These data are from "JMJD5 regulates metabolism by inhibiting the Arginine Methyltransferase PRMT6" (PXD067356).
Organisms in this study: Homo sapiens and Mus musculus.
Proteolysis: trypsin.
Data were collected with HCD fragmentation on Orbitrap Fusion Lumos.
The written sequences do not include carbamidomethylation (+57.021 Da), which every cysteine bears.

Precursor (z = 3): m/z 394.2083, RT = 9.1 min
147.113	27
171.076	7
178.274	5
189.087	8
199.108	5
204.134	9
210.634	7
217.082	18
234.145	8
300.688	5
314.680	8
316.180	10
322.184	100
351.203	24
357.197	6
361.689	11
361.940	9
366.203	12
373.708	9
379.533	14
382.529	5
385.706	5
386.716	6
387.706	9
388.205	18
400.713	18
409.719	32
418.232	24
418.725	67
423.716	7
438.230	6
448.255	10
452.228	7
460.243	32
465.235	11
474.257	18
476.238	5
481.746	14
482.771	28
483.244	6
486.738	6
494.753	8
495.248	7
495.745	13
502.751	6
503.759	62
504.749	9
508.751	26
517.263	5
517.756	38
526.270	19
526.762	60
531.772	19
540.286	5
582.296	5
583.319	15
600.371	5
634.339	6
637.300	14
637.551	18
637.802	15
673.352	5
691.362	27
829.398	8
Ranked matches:
- TDVRRMSTSK | near certain
PTMs: none | Molecular formula: C46H85N17O17S | Calculated mass: 1179.6030 Da | Mass error: +0.1 ppm | From protein: DNA annealing helicase and endonuclease ZRANB3 (ZRANB3, Q5FWF4) | Protein's organism: Homo sapiens | Precursor neutral mass: 1179.603 Da
Interpreted peaks: 147.113 y1, 189.087 a2, 217.082 b2, 234.145 y2, 314.680 b5^2+, 322.184 y8^3+, 388.205 precursor-H2O^3+, 423.716 b7^2+, 465.235 b8-H2O^2+, 474.257 y8-NH3^2+, 482.771 y8^2+, 508.751 b9-H2O^2+, 517.756 b9^2+, 531.772 y9-NH3^2+, 540.286 y9^2+, 691.362 y6-H2O, 829.398 b7-NH3